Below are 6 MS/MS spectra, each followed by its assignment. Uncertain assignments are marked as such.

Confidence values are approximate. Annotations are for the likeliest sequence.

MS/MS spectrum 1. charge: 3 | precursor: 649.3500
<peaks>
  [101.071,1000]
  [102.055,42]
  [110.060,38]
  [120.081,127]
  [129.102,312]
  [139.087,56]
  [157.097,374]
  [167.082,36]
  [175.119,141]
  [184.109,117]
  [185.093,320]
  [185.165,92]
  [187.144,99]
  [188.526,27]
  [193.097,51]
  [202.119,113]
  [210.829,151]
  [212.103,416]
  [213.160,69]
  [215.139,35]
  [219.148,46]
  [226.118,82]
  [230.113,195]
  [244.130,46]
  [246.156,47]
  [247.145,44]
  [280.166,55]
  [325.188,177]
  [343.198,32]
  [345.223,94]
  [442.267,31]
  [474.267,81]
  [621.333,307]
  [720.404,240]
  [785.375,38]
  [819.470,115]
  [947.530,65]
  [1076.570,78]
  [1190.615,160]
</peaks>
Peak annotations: 101.071 [a1+], 212.103 [b2-H2O+], 621.333 [y5+], 720.404 [y6+], 230.113 [b2+], 325.188 [b3-H2O+], 1190.615 [y10+], 175.119 [y1+], 120.081 [F immonium], 819.470 [y7+], 202.119 [a2+], 187.144 [TL-CO internal], 345.223 [y3+], 185.165 [LV-CO internal], 474.267 [y4+], 1076.570 [y9+], 213.160 [LV internal], 947.530 [y8+], 246.156 [y2+], 244.130 [DK internal], 219.148 [VF-CO internal], 247.145 [VF internal], 102.055 [E immonium], 215.139 [TL internal], 343.198 [b3+], 442.267 [b4+]
Possible identities: {"(+57.02)-ATLVADKNEQVVFEVAR": "75%"}

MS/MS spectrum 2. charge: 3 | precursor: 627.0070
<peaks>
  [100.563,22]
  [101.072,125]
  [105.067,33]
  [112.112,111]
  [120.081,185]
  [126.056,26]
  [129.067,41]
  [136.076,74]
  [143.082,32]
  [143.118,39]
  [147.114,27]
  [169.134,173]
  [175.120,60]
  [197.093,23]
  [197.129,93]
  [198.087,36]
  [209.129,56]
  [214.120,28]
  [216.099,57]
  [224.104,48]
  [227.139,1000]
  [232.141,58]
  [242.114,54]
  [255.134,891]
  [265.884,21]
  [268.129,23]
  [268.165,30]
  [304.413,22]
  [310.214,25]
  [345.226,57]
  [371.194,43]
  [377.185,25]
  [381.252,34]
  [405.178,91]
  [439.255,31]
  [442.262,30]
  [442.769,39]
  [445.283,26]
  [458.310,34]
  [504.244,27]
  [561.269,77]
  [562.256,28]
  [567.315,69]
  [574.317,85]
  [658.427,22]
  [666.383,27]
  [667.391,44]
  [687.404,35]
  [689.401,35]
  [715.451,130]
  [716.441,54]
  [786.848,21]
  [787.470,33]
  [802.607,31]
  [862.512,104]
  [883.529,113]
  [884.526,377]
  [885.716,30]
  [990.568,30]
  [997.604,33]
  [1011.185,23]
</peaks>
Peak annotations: 120.081 [F immonium], 715.451 [y7+], 101.072 [Q immonium], 862.512 [y8+], 405.178 [b3+], 561.269 [b5+], 136.076 [Y immonium], 175.120 [y1+], 232.141 [y2+], 345.226 [y3+], 242.114 [b2+], 224.104 [b2-H2O+], 458.310 [y4+], 143.082 [a1+], 990.568 [y9+], 214.120 [a2+], 504.244 [b4+], 377.185 [a3+], 658.427 [y6+]
Possible identities: {"(+42.01)-QAYVGLQSQFGSLLLGR": "90%"}

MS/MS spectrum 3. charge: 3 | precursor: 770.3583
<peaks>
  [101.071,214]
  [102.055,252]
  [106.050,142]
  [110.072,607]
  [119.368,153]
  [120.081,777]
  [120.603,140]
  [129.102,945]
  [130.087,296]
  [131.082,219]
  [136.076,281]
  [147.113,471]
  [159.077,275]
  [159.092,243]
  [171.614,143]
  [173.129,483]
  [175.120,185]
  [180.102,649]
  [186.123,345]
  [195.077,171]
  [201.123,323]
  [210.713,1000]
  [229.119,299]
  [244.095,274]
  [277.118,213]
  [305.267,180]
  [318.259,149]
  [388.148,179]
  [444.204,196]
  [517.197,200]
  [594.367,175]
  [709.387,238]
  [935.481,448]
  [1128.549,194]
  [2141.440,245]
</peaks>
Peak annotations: 129.102 [y1-H2O+], 147.113 [y1+], 935.481 [y8+], 130.087 [y1-NH3+], 136.076 [Y immonium], 159.077 [b2+], 244.095 [GGE internal], 102.055 [E immonium], 159.092 [W immonium], 709.387 [y6+], 131.082 [a2+], 517.197 [b5+], 388.148 [b4+], 594.367 [y5+]
Possible identities: {"TGDNEWSGGEILDPEN(+0.98)GKVYK": "75%"}

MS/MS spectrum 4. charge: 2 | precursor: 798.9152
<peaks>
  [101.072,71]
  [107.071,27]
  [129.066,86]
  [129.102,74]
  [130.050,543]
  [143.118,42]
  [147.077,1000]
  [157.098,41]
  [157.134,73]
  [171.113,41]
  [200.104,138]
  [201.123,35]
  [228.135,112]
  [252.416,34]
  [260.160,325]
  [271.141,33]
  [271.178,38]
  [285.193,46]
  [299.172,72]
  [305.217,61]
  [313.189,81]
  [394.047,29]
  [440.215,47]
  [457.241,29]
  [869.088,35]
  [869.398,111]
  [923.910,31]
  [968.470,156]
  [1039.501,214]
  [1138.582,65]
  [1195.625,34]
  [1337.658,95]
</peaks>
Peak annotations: 147.077 [y1+], 130.050 [y1-NH3+], 260.160 [y2+], 1039.501 [b10+], 968.470 [b9+], 200.104 [GAA internal], 228.135 [AVG internal], 869.398 [b8+], 1337.658 [b14+], 129.066 [y1-H2O+], 313.189 [y3-H2O+], 129.102 [VG-CO internal], 299.172 [AVGA internal], 101.072 [Q immonium], 1138.582 [b11+], 440.215 [b4-NH3+], 143.118 [AV-CO internal], 171.113 [AV internal], 157.098 [VG internal], 457.241 [b4+]
Possible identities: {"KDVNPDEAVAVGAAIQ": "90%"}

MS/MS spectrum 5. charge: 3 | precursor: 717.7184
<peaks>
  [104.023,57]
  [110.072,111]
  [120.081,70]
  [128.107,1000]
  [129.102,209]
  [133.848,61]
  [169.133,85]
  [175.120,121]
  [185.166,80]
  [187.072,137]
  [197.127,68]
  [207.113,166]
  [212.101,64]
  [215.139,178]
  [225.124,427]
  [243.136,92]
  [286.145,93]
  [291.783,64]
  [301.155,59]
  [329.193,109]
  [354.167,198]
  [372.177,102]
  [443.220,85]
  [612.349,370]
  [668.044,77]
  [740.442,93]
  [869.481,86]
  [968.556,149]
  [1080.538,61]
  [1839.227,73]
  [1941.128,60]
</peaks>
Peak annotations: 128.107 [a1+], 225.124 [b2-H2O+], 612.349 [y6+], 354.167 [b3-H2O+], 215.139 [a2+], 968.556 [y9+], 175.120 [y1+], 329.193 [y3+], 372.177 [b3+], 740.442 [y7+], 243.136 [b2+], 869.481 [y8+], 169.133 [PV-CO internal], 443.220 [b4+], 197.127 [PV internal]
Possible identities: {"(+42.01)-LSEAGVGNTAQLVEKPVSPGR": "40%"}

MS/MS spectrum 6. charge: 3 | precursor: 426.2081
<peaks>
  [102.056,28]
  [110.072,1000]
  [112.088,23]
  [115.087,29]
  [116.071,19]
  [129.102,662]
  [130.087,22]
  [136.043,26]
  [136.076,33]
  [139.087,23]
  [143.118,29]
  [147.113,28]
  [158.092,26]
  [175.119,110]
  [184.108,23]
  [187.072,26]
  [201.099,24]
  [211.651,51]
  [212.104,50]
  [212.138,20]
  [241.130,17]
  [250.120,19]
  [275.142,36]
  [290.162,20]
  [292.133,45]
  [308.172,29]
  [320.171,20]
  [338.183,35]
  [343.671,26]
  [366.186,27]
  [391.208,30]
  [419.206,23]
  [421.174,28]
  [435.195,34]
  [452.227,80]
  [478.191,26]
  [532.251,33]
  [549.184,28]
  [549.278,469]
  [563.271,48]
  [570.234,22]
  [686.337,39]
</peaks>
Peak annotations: 110.072 [H immonium], 549.278 [y4+], 175.119 [y1+], 452.227 [y3+], 212.104 [PN internal], 292.133 [b2+], 686.337 [y5+], 275.142 [y4++], 338.183 [y2+], 435.195 [y3-NH3+], 136.076 [Y immonium], 532.251 [y4-NH3+], 308.172 [GIH internal], 102.056 [E immonium], 421.174 [b3+], 478.191 [b4+], 343.671 [y5++], 158.092 [y1-NH3+], 136.043 [a1+], 187.072 [EG internal], 112.088 [R-NH3 immonium], 184.108 [PN-CO internal], 320.171 [y2-H2O+]
Possible identities: {"M(+31.99)KEGIHPNYR": "85%"}

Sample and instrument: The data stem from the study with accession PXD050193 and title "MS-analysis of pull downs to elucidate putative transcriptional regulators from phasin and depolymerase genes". The origin of the sample is Cupriavidus necator H16. Promoter pull-down assays with crude protein extracts of a Ralstonia eutropha (Cupriavidus necator) H16-derived PHA copolymer-producing strain were used to find putative transcriptional regulators of the phasin gene phaP1 and the depolymerase genes phaZ3 and phaZ5. Extracts came from the growth phase (24 h, basal PHA) and the PHA-accumulation phase (72 h) on canola oil. Biotinylated promoter DNA on streptavidin magnetic beads pulled down proteins from French-press lysates. Eluates were separated by SDS-PAGE, then in-gel reduced, alkylated and trypsin-digested, and desalted on C18 StageTips. Analysis used a 50 cm C18 nanoLC column on a Q Exactive HF, DDA top10 HCD. Proteolysis: trypsin. Measured on Q Exactive HF. The software merged each recognised isotope cluster into one peak at charge 1.